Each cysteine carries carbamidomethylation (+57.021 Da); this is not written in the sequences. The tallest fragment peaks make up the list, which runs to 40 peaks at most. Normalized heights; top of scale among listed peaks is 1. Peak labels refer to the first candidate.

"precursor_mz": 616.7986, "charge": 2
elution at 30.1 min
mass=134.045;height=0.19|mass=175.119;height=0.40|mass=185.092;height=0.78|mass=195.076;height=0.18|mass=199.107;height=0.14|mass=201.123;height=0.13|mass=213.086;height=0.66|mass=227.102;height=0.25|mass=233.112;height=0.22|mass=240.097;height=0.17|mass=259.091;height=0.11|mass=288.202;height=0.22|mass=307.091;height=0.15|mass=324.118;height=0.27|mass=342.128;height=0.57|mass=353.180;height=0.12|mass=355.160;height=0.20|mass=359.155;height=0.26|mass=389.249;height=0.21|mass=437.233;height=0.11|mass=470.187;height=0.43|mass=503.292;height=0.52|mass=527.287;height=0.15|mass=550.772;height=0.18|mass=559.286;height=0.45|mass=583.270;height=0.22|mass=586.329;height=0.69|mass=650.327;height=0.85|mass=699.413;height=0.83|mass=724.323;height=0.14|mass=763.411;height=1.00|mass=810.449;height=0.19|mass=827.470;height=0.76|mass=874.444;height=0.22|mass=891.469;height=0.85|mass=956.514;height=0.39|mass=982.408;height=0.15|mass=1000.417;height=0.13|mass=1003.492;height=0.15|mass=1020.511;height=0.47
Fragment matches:
- 175.119: y1
- 185.092: a2
- 195.076: b2-H2O
- 199.107: internal-PE-CO
- 213.086: b2
- 227.102: internal-PE
- 288.202: y2
- 324.118: b3-H2O
- 342.128: b3
- 355.160: internal-PEQ
- 389.249: y3
- 437.233: y7-H2O^2+
- 470.187: b4
- 503.292: y4
- 527.287: y9-CH4SO^2+
- 550.772: y9-NH3^2+
- 559.286: y9^2+
- 583.270: b5
- 586.329: y5-CH4SO
- 650.327: y5
- 699.413: y6-CH4SO
- 763.411: y6
- 827.470: y7-CH4SO
- 874.444: y7-NH3
- 891.469: y7
- 956.514: y8-CH4SO
- 1003.492: y8-NH3
- 1020.511: y8
Peptide: DPEQLM(ox)NTLR
Posterior probability: 99%
Runners-up: -
Precursor mass error: -3.3 ppm | Intensity explained: 86% | Backbone bonds with an ion: 9 of 9 | Neutral mass: 1231.583 Da | Residues the ladder does not order: none

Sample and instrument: This one is from Homo sapiens. Enzyme: trypsin. Fragmentation was carried out by HCD.